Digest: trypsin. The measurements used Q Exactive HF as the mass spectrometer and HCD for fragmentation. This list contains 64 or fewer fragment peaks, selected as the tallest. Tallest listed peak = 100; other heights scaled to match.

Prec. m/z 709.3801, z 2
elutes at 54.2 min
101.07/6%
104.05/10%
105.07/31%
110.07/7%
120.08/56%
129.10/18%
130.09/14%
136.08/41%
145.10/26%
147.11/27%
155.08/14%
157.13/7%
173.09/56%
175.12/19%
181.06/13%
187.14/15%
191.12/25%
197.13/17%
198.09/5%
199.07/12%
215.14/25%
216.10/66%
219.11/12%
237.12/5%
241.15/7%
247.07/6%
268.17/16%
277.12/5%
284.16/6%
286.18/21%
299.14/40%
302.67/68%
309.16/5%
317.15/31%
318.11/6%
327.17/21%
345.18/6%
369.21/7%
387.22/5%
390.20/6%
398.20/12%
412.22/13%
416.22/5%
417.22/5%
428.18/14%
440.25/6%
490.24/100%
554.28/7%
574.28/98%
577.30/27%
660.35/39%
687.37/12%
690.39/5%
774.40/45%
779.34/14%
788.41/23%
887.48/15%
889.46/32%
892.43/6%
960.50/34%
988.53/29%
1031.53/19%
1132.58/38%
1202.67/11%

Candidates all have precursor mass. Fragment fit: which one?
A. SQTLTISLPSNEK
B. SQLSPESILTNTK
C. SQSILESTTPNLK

A, namely SQTLTISLPSNEK. Matching the b and y ions to the spectrum gives 10 for A, 4 for B and 5 for C.

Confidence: confident
Fragment ions:
  147.11 y1+ +K
  390.20 y3+ +NE
  574.28 y5+ +PS
  687.37 y6+ +L
  774.40 y7+ +S
  887.48 y8+ +I
  988.53 y9+ +T
  1202.67 y11+ +TL
  216.10 b2+ +SQ
  317.15 b3+ +T
  129.10 y1-H2O+
  130.09 y1-NH3+
  198.09 b2-H2O+
  199.07 b2-NH3+
  299.14 b3-H2O+
  412.22 b4-H2O+
  428.18 int(PSNE)
  101.07 immonium Q